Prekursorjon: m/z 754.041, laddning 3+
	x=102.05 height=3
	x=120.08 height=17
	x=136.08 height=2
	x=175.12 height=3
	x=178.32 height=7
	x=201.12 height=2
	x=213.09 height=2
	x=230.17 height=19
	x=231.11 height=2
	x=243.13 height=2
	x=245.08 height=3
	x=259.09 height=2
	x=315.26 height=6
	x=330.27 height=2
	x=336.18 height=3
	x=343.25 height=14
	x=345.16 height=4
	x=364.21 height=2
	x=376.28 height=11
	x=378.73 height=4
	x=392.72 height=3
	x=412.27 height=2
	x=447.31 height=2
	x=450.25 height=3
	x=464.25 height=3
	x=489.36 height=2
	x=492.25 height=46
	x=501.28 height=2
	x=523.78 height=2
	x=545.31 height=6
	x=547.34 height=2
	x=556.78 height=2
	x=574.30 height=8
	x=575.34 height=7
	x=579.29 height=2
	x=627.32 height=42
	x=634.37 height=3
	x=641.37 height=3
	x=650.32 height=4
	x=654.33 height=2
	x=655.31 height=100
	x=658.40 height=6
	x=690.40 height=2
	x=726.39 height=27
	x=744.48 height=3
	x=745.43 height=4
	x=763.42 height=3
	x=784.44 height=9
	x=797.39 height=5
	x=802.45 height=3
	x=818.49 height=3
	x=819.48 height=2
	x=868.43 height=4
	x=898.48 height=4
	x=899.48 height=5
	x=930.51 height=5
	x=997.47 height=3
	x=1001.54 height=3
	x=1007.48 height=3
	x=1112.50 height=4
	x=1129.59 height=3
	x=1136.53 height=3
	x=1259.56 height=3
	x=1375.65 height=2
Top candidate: (tmt)-TVDLSGQAFDEAFAEFQR, 0.99
PTMs: a TMT 6/10/11-plex tag on the N-terminus
Formula: C98[13C]4H151N24[15N]O33
Calculated mass: 2259.1011 Da
Intensity explained: 24%
Species: Mus musculus
Neutral mass: 2259.101 Da
Order not shown by the fragments: T1-D3, F16-Q17
Peak assignments: 230.17 (tag ion), 120.08 (imm(F)), 784.44 (b6-H2O), 658.40 (b4), 545.31 (b3), 930.51 (b7), 797.39 (y6), 745.43 (b5), 868.43 (y7), 1112.50 (y9), 650.32 (y5), 175.12 (y1), 1259.56 (y10), 1001.54 (b8), 997.47 (y8), 450.25 (y3), 102.05 (imm(E)), 802.45 (b6), 579.29 (y4), 412.27 (b2-H2O), 1375.65 (b11-NH3)

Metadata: Species: Mus musculus. Sample conditions: strain: C57BL/6J; material: quadriceps muscle; extract: TiO2 phosphopeptide enrichment (acetyl-lysine flow-through); sex: female; mixed groups: young, aged, aged + Corylin, pooled reference. For digestion, trypsin was used. The mass spectrometer used for acquisition was Orbitrap Fusion Lumos.